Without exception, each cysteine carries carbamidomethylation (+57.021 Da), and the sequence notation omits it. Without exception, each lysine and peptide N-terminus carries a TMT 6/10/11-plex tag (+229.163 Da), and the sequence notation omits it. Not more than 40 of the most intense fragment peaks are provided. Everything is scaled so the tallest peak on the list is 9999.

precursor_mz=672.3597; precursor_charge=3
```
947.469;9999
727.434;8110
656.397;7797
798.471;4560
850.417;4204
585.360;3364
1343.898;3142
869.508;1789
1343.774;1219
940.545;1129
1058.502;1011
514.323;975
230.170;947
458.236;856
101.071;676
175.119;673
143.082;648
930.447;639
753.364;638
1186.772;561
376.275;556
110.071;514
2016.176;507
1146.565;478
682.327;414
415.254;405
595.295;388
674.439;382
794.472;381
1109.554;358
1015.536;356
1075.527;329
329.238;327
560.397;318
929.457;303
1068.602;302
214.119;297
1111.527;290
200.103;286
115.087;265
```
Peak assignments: 175.119 = y1, 458.236 = y4, 595.295 = y5, 682.327 = y6, 753.364 = y7, 850.417 = y8, 947.469 = y9, 1075.527 = y10, 1146.565 = y11, 415.254 = b2, 514.323 = b3, 585.360 = b4, 656.397 = b5, 727.434 = b6, 798.471 = b7, 869.508 = b8, 940.545 = b9, 1068.602 = b10, 929.457 = y9-18, 930.447 = y9-17, 1058.502 = y10-17, 115.087 = internal AA-28, 143.082 = internal AA, 200.103 = internal AQ, 214.119 = internal AAA, 101.071 = Q immonium, 110.071 = H immonium, 230.170 = intact tag
Assignment: GQVAAAAAAQPPASHGPER
Est. probability: 99%
Alternative assignments: nothing close
Modified residues: only the fixed ones; Monoisotopic mass: 2014.0547 Da; Share of listed intensity explained: 86%; Backbone bonds with an ion: 15 of 18; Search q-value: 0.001; Protein match: BAG family molecular chaperone regulator 3 (BAG3, O95817); Taxon: Homo sapiens; Observed mass: 2014.057 Da; Stretches of unproven order: G1-Q2, G16-E18

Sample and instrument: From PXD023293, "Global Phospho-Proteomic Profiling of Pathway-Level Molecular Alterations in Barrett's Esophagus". The sample material stems from Homo sapiens. The sample: material: esophageal biopsy; multiplexed: Barrett's esophagus, paired adjacent normal and non-Barrett's control biopsies. Digest: trypsin. The instrument was Q Exactive HF-X. Where isotope peaks gave a fragment's charge, it was converted to its singly charged m/z.